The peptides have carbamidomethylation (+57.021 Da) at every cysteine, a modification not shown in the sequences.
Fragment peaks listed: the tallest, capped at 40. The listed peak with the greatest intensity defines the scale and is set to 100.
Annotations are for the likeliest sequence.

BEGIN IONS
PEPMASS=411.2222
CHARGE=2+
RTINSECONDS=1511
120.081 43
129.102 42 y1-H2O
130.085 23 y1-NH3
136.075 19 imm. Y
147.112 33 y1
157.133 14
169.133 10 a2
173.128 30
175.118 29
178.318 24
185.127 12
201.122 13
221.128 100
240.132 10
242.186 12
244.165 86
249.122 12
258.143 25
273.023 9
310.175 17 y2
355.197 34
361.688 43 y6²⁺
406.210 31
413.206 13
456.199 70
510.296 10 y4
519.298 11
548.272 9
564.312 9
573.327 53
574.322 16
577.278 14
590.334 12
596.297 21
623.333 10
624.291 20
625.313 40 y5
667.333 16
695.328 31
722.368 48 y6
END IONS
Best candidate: VPDSLYK
Conf.: 99%
PTMs: none | Calculated mass: 820.4331 Da | Precursor error: -3.9 ppm | Explained intensity: 27% | Neutral mass: 820.430 Da

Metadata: The protease here was trypsin. Instrument and fragmentation method: LTQ Orbitrap Elite, HCD.